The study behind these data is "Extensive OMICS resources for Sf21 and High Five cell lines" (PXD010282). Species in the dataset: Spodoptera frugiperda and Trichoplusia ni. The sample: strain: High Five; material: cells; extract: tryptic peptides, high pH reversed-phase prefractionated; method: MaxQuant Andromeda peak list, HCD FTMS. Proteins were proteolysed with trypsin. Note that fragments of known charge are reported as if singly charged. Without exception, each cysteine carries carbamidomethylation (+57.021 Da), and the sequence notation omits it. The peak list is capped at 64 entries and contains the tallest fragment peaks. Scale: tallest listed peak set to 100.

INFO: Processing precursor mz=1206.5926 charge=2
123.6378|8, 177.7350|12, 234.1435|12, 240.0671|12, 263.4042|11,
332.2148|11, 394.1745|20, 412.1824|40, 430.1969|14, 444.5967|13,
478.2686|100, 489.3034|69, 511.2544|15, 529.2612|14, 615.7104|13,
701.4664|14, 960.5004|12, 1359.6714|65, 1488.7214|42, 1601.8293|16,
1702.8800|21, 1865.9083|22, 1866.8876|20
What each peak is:
* 489.30 = y4
* 701.47 = y6
* 1359.67 = y12
* 1488.72 = y13
* 1601.83 = y14
* 1702.88 = y15
* 1865.91 = y16
* 430.20 = b5-H2O
* 529.26 = b6-H2O
Putative peptide: SASTTVYTLEGNDEENLVTLQK
P(correct): 90%
Modifications: none; Precursor error: +0.1 ppm; Share of listed intensity explained: 48%; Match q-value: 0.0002; Protein: Neural/ectodermal development factor IMP-L2-like (LOC113505608, A0A7E5WV81); Measured neutral mass: 2411.171 Da; Residues whose order the peaks leave open: S1-V6, G11-N16, L17-V18, T19-K22